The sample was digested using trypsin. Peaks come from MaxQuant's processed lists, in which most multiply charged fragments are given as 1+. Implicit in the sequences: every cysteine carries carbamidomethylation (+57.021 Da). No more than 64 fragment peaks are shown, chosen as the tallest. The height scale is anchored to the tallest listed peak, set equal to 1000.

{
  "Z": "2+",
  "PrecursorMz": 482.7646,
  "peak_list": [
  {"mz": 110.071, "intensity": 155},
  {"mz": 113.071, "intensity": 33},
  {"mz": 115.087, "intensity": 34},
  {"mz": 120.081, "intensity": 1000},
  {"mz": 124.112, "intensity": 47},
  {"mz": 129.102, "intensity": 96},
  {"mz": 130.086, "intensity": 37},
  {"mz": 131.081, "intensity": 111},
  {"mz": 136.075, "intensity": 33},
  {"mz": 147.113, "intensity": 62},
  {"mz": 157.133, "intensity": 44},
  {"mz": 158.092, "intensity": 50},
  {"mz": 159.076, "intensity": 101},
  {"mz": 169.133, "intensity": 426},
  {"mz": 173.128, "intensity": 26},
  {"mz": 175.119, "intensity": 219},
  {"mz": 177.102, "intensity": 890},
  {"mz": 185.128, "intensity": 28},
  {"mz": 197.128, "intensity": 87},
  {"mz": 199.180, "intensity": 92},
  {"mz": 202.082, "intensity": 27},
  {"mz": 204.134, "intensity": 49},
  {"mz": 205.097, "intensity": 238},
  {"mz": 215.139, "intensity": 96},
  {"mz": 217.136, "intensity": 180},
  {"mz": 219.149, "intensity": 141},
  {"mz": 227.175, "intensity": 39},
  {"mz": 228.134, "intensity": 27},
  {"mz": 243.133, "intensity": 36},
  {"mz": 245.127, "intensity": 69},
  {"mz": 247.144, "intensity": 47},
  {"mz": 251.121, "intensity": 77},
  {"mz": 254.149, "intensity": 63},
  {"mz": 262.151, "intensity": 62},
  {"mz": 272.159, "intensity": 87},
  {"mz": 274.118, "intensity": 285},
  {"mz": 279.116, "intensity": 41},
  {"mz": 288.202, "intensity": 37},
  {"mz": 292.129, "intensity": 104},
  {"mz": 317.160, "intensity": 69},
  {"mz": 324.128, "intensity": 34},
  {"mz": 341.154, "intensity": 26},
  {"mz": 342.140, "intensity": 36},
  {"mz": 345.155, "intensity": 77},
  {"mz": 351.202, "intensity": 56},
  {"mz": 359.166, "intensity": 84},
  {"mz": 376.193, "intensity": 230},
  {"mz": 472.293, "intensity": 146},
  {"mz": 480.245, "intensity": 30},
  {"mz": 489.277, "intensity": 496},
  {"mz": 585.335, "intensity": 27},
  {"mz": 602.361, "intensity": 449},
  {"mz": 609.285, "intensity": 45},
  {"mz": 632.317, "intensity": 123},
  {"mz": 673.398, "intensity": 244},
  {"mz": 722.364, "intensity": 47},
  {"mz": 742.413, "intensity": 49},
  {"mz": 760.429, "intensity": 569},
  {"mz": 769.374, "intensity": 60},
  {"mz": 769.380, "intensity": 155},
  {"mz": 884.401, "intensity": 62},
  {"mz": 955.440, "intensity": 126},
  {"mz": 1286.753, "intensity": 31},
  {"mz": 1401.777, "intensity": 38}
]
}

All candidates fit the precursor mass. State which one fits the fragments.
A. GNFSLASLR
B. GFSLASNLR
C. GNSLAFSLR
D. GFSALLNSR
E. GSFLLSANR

Answer: D
How many b and y ions does each candidate match? 2 for A, 7 for B, 2 for C, 9 for D and 3 for E.

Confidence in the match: 0.99
Peak assignments:
120.081 → imm. F
177.102 → a2+
760.429 → y7+
489.277 → y4+
602.361 → y5+
274.118 → b3-H2O+
673.398 → y6+
205.097 → b2+
376.193 → y3+
175.119 → y1+
131.081 → internal-SA-CO
292.129 → b3+
159.076 → internal-SA
199.180 → internal-LL-CO
272.159 → internal-SAL
359.166 → y3-NH3+
345.155 → b4-H2O+
245.127 → y2-NH3+
254.149 → internal-SAL-H2O
262.151 → y2+
158.092 → y1-NH3+
742.413 → y7-H2O+
157.133 → internal-AL-CO
227.175 → internal-LL
185.128 → internal-AL
585.335 → y5-NH3+
228.134 → internal-LN
202.082 → internal-NS